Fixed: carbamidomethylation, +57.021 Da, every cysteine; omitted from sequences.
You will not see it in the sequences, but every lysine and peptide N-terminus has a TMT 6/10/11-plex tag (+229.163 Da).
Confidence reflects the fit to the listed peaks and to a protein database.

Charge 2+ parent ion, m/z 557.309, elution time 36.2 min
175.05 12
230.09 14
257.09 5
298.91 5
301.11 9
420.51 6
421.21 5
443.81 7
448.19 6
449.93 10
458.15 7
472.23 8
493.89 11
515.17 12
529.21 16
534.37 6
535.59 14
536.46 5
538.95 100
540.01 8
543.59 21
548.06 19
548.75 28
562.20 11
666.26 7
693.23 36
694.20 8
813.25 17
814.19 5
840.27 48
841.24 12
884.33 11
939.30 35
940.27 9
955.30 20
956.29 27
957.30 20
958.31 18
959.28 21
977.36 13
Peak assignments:
y1	175.05
y2-NH3	257.09
b1	301.11
y3	421.21
b2	448.19
precursor-H2O^2	548.06
b3	562.20
y5	666.26
b4	693.23
b4 iso1	694.20
y6	813.25
y6 iso1	814.19
b5	840.27
b5 iso1	841.24
b6	939.30
b6 iso1	940.27
Sequences that fit:
1. AFNMFVR [99%]
Modified residues: only the fixed ones
Cleavages seen: 6 of 6
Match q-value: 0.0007
Neutral mass: 1112.603 Da

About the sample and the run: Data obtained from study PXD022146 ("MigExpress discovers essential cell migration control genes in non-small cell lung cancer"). Taxonomy: Homo sapiens. Urea lysis, in-solution tryptic digestion, SepPAK cleanup, TMT10plex labelling, trimodal mixed-mode fractionation into 32 fractions; DDA multi-notch MS3 on Orbitrap Fusion Lumos, 1 h gradient per fraction. Recorded for this sample: material: cultured cells (cell lysate); medium: RPMI with 10% FBS. The sample was digested using trypsin. Tandem mass spectra were obtained on Orbitrap Fusion Lumos by means of CID fragmentation. Expect fragment mass errors of up to 0.5 m/z.